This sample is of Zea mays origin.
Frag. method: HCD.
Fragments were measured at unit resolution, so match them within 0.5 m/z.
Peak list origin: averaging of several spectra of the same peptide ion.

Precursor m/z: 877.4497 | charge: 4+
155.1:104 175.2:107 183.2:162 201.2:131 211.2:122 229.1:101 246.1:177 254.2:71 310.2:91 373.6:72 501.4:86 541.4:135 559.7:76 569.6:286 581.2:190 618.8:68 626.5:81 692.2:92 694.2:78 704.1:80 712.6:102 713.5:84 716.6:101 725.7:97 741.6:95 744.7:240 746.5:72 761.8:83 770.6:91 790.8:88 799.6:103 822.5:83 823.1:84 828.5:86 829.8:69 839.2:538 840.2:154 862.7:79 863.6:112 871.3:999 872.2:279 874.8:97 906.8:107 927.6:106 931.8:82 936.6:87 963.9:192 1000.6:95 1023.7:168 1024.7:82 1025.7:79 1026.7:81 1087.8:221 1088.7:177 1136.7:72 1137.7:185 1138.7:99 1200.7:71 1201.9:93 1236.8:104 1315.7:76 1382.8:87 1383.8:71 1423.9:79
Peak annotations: 175.2 y1, 373.6 y3, 501.4 y5, 716.6 y7, 863.6 y8, 1000.6 y9, 1200.7 y11, 1315.7 y12, 694.2 y13(2+), 744.7 y14(2+), 822.5 y16(2+), 871.3 y17(2+), 581.2 y17(3+), 906.8 y18(2+), 246.1 b2, 1382.8 b12, 692.2 b12(2+), 229.1 b2-NH3, 741.6 b7 or b13(2+), 1201.9 b23-H2O(2+) or y23(2+)
Ranking:
1. MNPLVSVLHLYDVVN[Deamidated]APGVTADISHM[Oxidation]NTGAVVR, 0.98
Molecular formula: C153H248N42O48S2 | Explained intensity: 36% | Backbone bonds with an ion: 15 of 32 | Residues whose order the peaks leave open: M1-N2, P3-D12, V13-N15, G18-V19, I23-S24, N27-T28, G29-A30